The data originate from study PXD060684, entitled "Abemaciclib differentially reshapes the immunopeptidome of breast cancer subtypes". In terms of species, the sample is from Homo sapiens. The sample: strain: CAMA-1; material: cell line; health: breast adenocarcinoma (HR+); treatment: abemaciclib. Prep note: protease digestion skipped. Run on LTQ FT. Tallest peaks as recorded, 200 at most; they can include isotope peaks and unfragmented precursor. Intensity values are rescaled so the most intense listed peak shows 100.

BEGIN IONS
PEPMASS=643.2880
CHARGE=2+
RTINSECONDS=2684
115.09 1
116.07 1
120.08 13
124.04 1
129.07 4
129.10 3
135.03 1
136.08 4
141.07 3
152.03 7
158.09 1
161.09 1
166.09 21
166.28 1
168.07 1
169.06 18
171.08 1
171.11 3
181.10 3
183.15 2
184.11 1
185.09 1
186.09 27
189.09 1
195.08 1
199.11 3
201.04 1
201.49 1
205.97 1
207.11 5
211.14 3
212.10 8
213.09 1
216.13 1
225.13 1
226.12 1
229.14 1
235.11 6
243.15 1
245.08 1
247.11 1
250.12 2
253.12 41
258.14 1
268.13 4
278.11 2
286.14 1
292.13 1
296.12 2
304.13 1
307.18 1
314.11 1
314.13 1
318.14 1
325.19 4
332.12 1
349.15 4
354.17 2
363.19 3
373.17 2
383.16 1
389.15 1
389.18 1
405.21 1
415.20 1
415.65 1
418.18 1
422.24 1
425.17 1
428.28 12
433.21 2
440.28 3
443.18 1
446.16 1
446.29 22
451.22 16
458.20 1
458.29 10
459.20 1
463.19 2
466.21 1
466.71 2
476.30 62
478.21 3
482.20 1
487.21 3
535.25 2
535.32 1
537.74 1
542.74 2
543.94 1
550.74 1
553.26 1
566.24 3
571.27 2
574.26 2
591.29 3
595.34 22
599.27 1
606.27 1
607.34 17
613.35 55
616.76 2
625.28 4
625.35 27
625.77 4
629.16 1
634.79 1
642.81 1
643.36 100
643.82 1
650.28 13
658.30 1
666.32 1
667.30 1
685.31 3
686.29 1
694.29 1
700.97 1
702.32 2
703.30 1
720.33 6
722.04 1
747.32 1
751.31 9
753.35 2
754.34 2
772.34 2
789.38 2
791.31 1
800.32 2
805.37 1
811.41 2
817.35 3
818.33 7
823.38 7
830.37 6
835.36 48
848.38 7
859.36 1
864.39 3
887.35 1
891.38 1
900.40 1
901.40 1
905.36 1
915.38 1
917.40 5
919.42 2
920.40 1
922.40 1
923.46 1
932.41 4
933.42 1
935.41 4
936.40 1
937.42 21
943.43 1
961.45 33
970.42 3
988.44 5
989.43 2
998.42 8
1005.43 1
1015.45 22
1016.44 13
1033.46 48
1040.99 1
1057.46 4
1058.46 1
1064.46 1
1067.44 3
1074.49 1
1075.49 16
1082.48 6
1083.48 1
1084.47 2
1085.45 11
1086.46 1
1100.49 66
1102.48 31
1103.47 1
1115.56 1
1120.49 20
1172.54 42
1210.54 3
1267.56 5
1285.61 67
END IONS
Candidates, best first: {"GQYNKEDPTSF": 0.99}
PTMs: none; Elemental formula: C56H80N14O21; Intensity explained: 42%; Cleavages seen: 9 of 10; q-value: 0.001; Species: Homo sapiens; Neutral mass: 1284.561 Da
Fragment annotation: 120.08 Imm-F, 136.08 Imm-Y, 158.09 a2, 161.09 int TS-CO, 166.09 y1, 169.06 b2-NH3, 171.08 int TS-H2O, 171.11 int PT-CO, 181.10 int PT-H2O, 185.09 int DP-CO, 186.09 b2, 189.09 int TS, 199.11 int PT, 213.09 int DP, 235.11 y2-H2O, 243.15 int NK, 245.08 int ED, 250.12 int YN-CO, 253.12 y2, 258.14 int KE, 268.13 int PTS-H2O, 278.11 int YN, 286.14 int PTS, 292.13 int QY, 296.12 int DPT-H2O, 314.13 int DPT, 332.12 b3-NH3, 349.15 b3, 354.17 y3, 373.17 int KED, 418.18 b7^2, 433.21 y4-H2O, 443.18 int EDPT, 446.16 b4-NH3, 451.22 y4, 458.20 b8-NH3^2, 463.19 b4, 466.71 b8^2, 487.21 int NKED, 535.25 int YNKE, 550.74 y9^2, 566.24 y5, 574.26 b5-NH3, 591.29 b5, 702.32 b6-H2O, 703.30 b6-NH3, 720.33 b6, 805.37 y7-H2O, 817.35 b7-H2O, 818.33 b7-NH3, 823.38 y7, 835.36 b7, 915.38 b8-NH3, 919.42 y8-H2O, 920.40 y8-NH3, 932.41 b8, 933.42 b8 isotope, 937.42 y8, 1015.45 b9-H2O, 1016.44 b9-NH3, 1033.46 b9, 1082.48 y9-H2O, 1083.48 y9-H2O isotope, 1100.49 y9, 1102.48 b10-H2O, 1103.47 b10-H2O isotope, 1120.49 b10, 1210.54 y10-H2O